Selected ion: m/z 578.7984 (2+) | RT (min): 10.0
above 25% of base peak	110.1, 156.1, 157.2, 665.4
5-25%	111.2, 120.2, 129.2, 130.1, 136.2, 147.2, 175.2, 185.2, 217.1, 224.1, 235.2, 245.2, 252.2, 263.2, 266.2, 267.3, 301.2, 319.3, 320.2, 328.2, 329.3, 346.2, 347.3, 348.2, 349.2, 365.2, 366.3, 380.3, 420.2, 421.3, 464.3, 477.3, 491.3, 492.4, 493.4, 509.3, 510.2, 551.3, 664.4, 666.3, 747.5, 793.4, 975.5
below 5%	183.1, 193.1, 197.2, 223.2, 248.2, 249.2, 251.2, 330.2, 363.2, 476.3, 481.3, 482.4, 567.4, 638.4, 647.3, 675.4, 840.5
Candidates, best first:
1. LNHKPFTYH (prob. 0.99)
Formula: C55H77N15O13
Precursor mass error: -0.2 ppm
Source protein: Hexamerin 70b (Hex70b, Q6J4Q1)
Location: 493-501
Organism: Apis mellifera
Termini: one end was not made by the enzyme
Order not fixed by the main ion series: L1-H3
Labelled peaks: 110.1 -> Imm-H, 120.2 -> Imm-F, 136.2 -> Imm-Y, 156.1 -> y1, 301.2 -> y2-H2O, 319.3 -> y2, 365.2 -> b3, 420.2 -> y3, 476.3 -> b4-NH3, 493.4 -> b4, 567.4 -> y4, 664.4 -> y5

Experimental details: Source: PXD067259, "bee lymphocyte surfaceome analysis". Organism of origin: Apis mellifera. Recorded for this sample: material: hemocytes; extract: cell-surface tryptic shaving peptides. Proteolytic enzyme: trypsin. Which instrument and fragmentation? Orbitrap Exploris 240 and HCD. Fragment m/z values are accurate only to about 0.5.